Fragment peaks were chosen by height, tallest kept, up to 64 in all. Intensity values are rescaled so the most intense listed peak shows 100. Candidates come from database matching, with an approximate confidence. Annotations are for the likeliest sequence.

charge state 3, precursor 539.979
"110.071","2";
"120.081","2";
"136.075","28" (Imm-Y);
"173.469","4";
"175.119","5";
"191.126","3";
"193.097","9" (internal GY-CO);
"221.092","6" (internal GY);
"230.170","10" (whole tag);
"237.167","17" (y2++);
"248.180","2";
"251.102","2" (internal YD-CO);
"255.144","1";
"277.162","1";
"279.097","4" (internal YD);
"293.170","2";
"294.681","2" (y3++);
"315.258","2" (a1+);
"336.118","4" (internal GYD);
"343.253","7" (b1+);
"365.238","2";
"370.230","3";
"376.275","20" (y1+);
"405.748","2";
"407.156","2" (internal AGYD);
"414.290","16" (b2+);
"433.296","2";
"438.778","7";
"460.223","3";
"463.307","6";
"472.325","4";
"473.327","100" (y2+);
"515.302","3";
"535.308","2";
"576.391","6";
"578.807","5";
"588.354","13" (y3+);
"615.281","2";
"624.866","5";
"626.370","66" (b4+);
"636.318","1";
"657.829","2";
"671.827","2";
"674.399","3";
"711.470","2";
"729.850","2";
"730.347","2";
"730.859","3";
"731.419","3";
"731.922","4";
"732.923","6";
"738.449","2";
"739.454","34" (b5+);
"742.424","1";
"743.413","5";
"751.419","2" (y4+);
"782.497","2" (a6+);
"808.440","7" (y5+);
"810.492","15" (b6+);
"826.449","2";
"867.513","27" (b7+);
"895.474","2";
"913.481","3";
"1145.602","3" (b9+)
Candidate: (+229.16)-IAPDLAGYDPK(+229.16)
Conf.: near certain
Could also be: n/a
Modified residues: a TMT 6/10/11-plex tag on the N-terminus and a TMT 6/10/11-plex tag on K11
Formula: C69[13C]8H122N14[15N]2O21
Calculated monoisotopic mass: 1616.9180 Da
Matched intensity: 77%
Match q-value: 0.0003
Protein: Phosphatidylethanolamine N-methyltransferase (CTHT_0033810, G0S5W0)
Location: 676-686
Observed mass: 1616.915 Da

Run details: Organism of origin: Thermochaetoides thermophila. Sample conditions: strain: CGMCC 3.17990; material: mycelium; medium: CCM medium; time: 3 days growth; temperature: 30, 50 and 55 °C mixed in one TMT set; fraction: 18. Digestion was done with trypsin. Fragmentation was carried out by HCD, with Q Exactive Plus as the instrument.